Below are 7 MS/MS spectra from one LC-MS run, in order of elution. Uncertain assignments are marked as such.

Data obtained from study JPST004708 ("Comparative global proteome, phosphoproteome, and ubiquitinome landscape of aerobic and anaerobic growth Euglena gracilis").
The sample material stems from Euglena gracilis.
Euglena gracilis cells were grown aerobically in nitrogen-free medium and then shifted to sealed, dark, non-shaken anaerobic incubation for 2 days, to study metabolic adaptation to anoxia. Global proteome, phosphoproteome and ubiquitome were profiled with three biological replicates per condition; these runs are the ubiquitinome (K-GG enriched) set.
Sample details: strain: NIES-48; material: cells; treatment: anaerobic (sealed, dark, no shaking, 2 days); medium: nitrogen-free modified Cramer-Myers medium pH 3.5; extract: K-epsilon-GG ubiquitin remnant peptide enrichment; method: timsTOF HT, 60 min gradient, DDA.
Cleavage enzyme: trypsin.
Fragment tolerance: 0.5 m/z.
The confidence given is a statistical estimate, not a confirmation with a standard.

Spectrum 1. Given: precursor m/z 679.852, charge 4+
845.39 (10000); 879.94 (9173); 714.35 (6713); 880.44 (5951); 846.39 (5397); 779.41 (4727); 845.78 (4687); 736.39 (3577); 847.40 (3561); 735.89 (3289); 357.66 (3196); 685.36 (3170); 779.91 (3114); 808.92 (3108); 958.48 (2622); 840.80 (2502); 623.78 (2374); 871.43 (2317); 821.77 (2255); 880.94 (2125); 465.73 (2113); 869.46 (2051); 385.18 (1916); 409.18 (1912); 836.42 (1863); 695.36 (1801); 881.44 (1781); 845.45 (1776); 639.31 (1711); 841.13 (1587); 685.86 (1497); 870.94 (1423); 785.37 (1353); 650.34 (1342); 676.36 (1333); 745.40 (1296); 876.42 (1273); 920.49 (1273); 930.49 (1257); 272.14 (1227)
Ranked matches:
#1 VQRAVC(+57.02)MISNSTAIAEVFARIDHK (0.90)
Calculated mass: 2715.3949 Da | Explained intensity: 46% | Order not fixed by the main ion series: V1-C6, A13-K24
Peaks accounted for:
ion	m/z
y(12)++	685.36
y(13)++	736.39
y(14)++	779.41
y(15)++	836.42
y(16)++	879.94
b(6)	714.35
b(6)++	357.66
b(7)	845.39
b(8)	958.48
b(11)++	623.78
y(7)-NH3	869.46
y(16)-H2O++	870.94
a(8)	930.49
y(5)-H2O or y(11)++	650.34

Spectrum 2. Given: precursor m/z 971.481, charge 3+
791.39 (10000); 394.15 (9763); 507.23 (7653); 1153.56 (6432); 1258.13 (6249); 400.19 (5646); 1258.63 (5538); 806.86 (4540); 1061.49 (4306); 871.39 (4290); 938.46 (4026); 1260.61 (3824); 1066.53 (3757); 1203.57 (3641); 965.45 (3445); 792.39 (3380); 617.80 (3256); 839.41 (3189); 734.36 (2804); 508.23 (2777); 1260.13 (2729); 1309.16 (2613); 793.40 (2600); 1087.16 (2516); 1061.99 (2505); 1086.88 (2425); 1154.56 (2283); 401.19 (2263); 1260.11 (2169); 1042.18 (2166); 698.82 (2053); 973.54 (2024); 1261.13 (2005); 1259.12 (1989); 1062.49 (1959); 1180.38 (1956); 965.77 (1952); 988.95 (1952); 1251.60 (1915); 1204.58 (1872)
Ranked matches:
#1 NLHPSIDNQTLYDTFSQFGNILSC(+57.02)K (0.90)
Calculated mass: 2911.3811 Da | Explained intensity: 59% | Order not fixed by the main ion series: N1-L11, D13-T14, N20-I21, S23-K25
Peaks accounted for:
ion	m/z
y(3)	394.15
y(4)	507.23
y(6)	734.36
y(7)	791.39
y(8)	938.46
y(9)	1066.53
y(10)	1153.56
b(11)++	617.80
b(12)++	698.82
b(14)++	806.86
b(18)++	1061.49
b(21)++	1203.57
b(22)++	1260.61
b(15)-H2O++	871.39
b(22)-NH3++ or b(22)-H2O++	1251.60
precursor-H2O+++	965.45
y(4) isotope	508.23
y(7) isotope	792.39
y(10) isotope	1154.56

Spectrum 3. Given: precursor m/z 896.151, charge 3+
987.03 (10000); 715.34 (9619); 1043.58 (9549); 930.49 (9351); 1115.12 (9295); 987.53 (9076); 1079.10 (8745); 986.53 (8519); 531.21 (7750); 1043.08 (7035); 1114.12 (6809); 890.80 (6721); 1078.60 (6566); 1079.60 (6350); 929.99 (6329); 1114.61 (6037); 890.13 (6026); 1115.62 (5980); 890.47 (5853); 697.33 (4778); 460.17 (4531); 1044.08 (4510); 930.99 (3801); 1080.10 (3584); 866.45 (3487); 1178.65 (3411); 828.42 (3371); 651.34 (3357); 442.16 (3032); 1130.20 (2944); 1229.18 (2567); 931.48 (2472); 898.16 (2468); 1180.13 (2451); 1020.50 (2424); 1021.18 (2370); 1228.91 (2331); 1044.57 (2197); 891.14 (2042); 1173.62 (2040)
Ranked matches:
#1 VGSSEAALLQM(+15.99)LGIKPFFYGMAIVK (0.70)
#2 VGSSEAALLQMLGIKPFFYGM(+15.99)AIVK (0.20)
Peaks accounted for for the first candidate:
ion	m/z
y(15)++	866.45
y(16)++	930.49
y(17)++	987.03
y(18)++	1043.58
y(19)++	1079.10
y(20)++	1114.12
y(21)++	1178.65
b(5)	460.17
b(6)	531.21
b(8)	715.34
b(9)	828.42
precursor-H2O+++	890.13

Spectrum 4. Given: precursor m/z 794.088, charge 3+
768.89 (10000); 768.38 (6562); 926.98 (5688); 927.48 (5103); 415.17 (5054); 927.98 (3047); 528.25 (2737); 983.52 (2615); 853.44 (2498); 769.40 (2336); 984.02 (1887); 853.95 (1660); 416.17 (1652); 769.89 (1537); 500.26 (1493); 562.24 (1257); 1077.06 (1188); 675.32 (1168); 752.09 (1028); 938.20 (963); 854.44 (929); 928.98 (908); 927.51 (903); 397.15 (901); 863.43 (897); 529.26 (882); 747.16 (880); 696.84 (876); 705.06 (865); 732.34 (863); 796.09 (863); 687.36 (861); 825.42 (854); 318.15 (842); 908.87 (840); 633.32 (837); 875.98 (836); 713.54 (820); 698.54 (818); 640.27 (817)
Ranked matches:
#1 IDWIFGIPGEENLDLLHSLAK (0.90)
Calculated mass: 2379.2474 Da | Explained intensity: 51% | Order not fixed by the main ion series: I1-D2, P8-E11, N12-K21
Peaks accounted for:
ion	m/z
y(10)++	562.24
y(14)++	768.89
y(15)++	825.42
y(16)++	853.44
y(17)++	926.98
y(18)++	983.52
y(19)++	1077.06
b(3)	415.17
b(4)	528.25
b(5)	675.32
b(6)	732.34
b(3)-H2O	397.15
a(4) or b(9)++	500.26
b(3) isotope	416.17
b(4) isotope	529.26

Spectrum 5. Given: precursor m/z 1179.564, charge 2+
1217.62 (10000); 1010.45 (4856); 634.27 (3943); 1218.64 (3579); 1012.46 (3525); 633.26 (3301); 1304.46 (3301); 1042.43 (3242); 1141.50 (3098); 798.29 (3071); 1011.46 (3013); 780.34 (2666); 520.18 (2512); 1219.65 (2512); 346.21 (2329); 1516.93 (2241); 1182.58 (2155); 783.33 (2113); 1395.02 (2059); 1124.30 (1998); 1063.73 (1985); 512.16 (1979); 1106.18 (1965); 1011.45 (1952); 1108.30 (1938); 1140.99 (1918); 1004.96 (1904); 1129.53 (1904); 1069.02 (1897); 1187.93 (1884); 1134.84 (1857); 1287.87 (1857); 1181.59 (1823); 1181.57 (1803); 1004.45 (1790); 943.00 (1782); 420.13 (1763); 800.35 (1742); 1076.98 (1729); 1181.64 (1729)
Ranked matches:
#1 IDFQEFMVMPVGAANFSEGLR (0.90)
Calculated mass: 2357.1184 Da | Explained intensity: 30% | Order not fixed by the main ion series: I1-E5, M7-V8, P10-R21
Peaks accounted for:
ion	m/z
y(12)	1217.62
b(5)	633.26
b(6)	780.34
b(8)	1010.45
b(9)	1141.50
y(10)-NH3	1004.45
b(8) isotope	1011.45
y(12) isotope	1218.64

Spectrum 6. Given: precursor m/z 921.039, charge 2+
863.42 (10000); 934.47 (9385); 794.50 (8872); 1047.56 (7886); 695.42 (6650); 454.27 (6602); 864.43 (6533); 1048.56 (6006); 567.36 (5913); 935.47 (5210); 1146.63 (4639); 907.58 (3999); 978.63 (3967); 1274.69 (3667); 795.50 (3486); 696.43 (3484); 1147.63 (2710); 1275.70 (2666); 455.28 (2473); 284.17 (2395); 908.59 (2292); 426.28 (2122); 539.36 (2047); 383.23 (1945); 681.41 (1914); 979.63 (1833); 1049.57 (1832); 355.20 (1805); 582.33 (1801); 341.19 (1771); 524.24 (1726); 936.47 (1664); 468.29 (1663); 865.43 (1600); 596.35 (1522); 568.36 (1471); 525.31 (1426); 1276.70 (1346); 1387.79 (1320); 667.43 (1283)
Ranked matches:
#1 LGLVALQVIAPLEYWR (0.99)
Calculated mass: 1840.0611 Da | Explained intensity: 88% | Order not fixed by the main ion series: L1-L3, P11-E13, Y14-R16
Peaks accounted for:
ion	m/z
y(3)	524.24
y(6)	863.42
y(7)	934.47
y(8)	1047.56
y(9)	1146.63
y(10)	1274.69
y(11)	1387.79
b(3)	284.17
b(4)	383.23
b(5)	454.27
b(6)	567.36
b(7)	695.42
b(8)	794.50
b(9)	907.58
b(10)	978.63
a(4)	355.20
a(5)	426.28
a(6)	539.36
a(7)	667.43
b(5) isotope	455.28
b(6) isotope	568.36
b(7) isotope	696.43
b(8) isotope	795.50
y(6) isotope	864.43
b(9) isotope	908.59
y(7) isotope	935.47
b(10) isotope	979.63
y(8) isotope	1048.56
y(9) isotope	1147.63
y(10) isotope	1275.70

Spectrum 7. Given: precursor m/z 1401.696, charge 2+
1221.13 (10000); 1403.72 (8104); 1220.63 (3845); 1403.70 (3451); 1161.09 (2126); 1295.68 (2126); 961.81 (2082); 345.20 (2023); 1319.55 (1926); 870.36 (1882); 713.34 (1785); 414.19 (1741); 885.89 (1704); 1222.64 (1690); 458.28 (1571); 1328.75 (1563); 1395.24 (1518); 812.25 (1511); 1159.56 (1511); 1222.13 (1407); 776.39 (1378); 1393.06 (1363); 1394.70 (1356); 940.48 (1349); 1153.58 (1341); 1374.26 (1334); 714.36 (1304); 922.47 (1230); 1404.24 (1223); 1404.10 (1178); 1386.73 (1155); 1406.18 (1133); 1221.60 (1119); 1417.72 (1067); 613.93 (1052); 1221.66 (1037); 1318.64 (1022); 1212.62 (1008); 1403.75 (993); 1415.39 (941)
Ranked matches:
#1 SQFPGPVNIAYSGVYQWWYTIGLR (0.90)
Calculated mass: 2801.3966 Da | Explained intensity: 20% | Order not fixed by the main ion series: S1-F3, P4-V7, N8-I9, A10-G13, Q16-T20, G22-R24
Peaks accounted for:
ion	m/z
y(3)	345.20
y(4)	458.28
y(9)	1222.64
y(21)++	1220.63
b(7)	713.34
b(9)	940.48
b(13)	1318.64
b(14)	1417.72
b(9)-H2O	922.47